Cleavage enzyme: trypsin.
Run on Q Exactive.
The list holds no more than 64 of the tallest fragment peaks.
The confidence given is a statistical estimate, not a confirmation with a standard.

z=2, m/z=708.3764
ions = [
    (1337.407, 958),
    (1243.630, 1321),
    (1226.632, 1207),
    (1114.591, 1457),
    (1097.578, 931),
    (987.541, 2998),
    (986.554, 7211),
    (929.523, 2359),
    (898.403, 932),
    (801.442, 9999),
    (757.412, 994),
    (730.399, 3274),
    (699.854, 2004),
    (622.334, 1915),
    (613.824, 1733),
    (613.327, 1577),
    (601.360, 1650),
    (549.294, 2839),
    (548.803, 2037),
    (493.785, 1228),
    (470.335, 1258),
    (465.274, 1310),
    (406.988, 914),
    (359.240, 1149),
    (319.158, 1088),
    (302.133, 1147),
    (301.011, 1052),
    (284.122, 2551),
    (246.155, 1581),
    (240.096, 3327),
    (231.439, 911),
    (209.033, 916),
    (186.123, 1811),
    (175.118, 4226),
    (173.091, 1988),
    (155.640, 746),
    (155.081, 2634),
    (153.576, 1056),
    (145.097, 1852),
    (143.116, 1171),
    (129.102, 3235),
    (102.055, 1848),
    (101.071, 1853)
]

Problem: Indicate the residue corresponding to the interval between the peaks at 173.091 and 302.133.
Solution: Gap 129.042: glutamate (E), residue mass 129.043.

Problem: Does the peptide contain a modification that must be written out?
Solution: No, none.

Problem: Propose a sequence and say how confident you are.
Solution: ATEQGKAEELLAR
Match confidence: confident

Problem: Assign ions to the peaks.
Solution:
y(1): 175.118
y(2): 246.155
y(3): 359.240
y(5): 601.360
y(6): 730.399
y(7): 801.442
y(8)^2: 465.274
y(9): 986.554
y(9)^2: 493.785
y(11)^2: 622.334
b(2): 173.091
b(3): 302.133
y(10)-NH3: 1097.578
y(10)-H2O^2: 548.803
y(10)-NH3^2: 549.294
y(11)-NH3: 1226.632
y(11)-H2O^2: 613.327
y(11)-NH3^2: 613.824
b(2)-H2O: 155.081
b(3)-H2O: 284.122
a(2): 145.097
precursor-NH3^2: 699.854
int(GK): 186.123
imm Q: 101.071
imm E: 102.055

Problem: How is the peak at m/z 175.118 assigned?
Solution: Identity of m/z 175.118: y(1) - the last residue (R), charge 1+.

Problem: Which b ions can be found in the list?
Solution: b2 and b3.

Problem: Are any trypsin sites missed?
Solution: Uncut after K6; total 1.